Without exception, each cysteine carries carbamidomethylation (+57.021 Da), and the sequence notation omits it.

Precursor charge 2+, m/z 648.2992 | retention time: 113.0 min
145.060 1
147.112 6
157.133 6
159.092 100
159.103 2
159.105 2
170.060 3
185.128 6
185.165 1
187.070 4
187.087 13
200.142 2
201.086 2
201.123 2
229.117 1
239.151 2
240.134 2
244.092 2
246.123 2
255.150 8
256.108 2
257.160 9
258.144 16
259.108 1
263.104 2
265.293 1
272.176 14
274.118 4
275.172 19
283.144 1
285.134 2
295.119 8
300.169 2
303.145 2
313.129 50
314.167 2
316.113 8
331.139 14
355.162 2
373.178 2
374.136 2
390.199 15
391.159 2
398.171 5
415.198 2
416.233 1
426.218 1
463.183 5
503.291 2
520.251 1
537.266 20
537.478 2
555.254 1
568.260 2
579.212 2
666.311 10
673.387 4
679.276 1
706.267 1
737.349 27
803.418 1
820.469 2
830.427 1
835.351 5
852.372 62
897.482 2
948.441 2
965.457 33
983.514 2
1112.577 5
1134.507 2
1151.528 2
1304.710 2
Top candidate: GSWLDAEFDQK (confidence 99%)
Modifications: none
Elemental formula: C58H82N14O20
Calculated monoisotopic mass: 1294.5830 Da
Precursor error: +0.7 ppm
Matched intensity: 81%
Cleavages seen: 9 of 10
From protein: DNA-directed RNA polymerase subunit beta (rpoB, Q6MJ09)
Protein's organism: Bdellovibrio bacteriovorus
Observed mass: 1294.584 Da
Order taken from the database: G1-S2
Fragment annotation: 145.060 b2; 147.112 y1; 159.092 imm W; 187.070 internal DA; 201.086 internal AE; 201.123 internal LD-CO; 229.117 internal LD; 244.092 internal DQ; 246.123 internal SW-CO; 256.108 internal SW-H2O; 257.160 y2-H2O; 258.144 y2-NH3; 263.104 internal FD; 272.176 internal WL-CO; 274.118 internal SW; 275.172 y2; 300.169 internal WL; 303.145 a3; 313.129 b3-H2O; 316.113 internal DAE; 331.139 b3; 390.199 y3; 391.159 internal FDQ; 415.198 internal WLD; 426.218 b4-H2O; 463.183 internal DAEF; 537.266 y4; 666.311 y5; 737.349 y6; 835.351 y7-NH3; 852.372 y7; 948.441 y8-NH3; 965.457 y8; 1134.507 y9-NH3; 1151.528 y9

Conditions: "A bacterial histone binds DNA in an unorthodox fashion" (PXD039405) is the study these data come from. Protein cleavage by trypsin. The technique used to fragment the peptides was HCD.